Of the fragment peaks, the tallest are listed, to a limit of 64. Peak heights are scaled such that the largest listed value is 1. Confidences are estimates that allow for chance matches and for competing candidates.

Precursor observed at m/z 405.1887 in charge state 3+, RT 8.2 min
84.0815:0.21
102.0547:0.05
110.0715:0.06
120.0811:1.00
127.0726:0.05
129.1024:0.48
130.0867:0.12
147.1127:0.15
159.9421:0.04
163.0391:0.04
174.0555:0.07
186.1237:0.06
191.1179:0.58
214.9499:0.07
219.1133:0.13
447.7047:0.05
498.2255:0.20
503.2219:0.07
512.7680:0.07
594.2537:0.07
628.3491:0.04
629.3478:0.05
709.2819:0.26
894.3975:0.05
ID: AFTGKDC[+57.0215]GTEK 0.99
Theoretical neutral mass: 1212.5445 Da
Share of listed intensity explained: 86%
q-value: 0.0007
Protein match: Hepatocyte growth factor activator serine protease (HGFAC, Q04756)
Location: 191-201
Measured neutral mass: 1212.544 Da
What each peak is:
mz,ion
84.0815,imm K-NH3
102.0547,imm E
120.0811,imm F
129.1024,y1-H2O
130.0867,y1-NH3
147.1127,y1
186.1237,int(GK)
191.1179,a2
219.1133,b2
447.7047,y8²⁺
498.2255,y9²⁺
594.2537,y5
709.2819,y6
894.3975,y8

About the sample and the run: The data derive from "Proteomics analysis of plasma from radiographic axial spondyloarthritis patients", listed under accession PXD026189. Sample species: Homo sapiens. Sample conditions: material: depleted plasma; treatment: adalimumab; clinical group: axial spondyloarthritis, non-responder. The sample was digested using trypsin. Instrument | Q Exactive HF.